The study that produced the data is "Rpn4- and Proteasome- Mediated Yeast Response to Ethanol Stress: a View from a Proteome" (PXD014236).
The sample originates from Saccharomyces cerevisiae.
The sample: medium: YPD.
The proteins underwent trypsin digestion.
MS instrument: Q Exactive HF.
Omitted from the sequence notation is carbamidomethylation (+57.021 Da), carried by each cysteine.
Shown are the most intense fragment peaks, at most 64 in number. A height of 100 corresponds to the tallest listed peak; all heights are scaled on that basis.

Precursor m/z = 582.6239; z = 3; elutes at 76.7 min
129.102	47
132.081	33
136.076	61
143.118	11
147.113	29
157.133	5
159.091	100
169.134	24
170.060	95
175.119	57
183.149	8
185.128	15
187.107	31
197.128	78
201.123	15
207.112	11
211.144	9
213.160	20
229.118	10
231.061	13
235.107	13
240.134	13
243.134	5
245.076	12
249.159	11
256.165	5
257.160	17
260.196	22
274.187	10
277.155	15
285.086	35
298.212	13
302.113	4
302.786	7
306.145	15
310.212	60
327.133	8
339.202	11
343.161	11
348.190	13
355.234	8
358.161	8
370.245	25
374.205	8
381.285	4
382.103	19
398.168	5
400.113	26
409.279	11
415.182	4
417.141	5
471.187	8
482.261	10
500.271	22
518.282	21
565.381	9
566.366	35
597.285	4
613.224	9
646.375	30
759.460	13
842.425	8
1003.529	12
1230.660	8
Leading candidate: WDDVGGLDEIKEELK
Reliability: high
Modifications: none
Formula: C77H120N18O28
Calculated mass: 1744.8519 Da
Bonds covered: 9 of 14
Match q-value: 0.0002
Protein: Cell division control protein 48 (CDC48, P25694)
Protein positions: 486-500
Species: Saccharomyces cerevisiae
Measured neutral mass: 1744.850 Da
Specificity: one end was not made by the enzyme
Assigned peaks: y1-H2O at 129.10 | y1 at 147.11 | imm(W) at 159.09 | y2 at 260.20 | b2 at 302.11 | int. GGLD at 343.16 | int. LDE at 358.16 | int. GLDE at 415.18 | b3 at 417.14 | y4-H2O at 500.27 | y4 at 518.28 | y5 at 646.38 | y6 at 759.46 | y8 at 1003.53 | y11 at 1230.66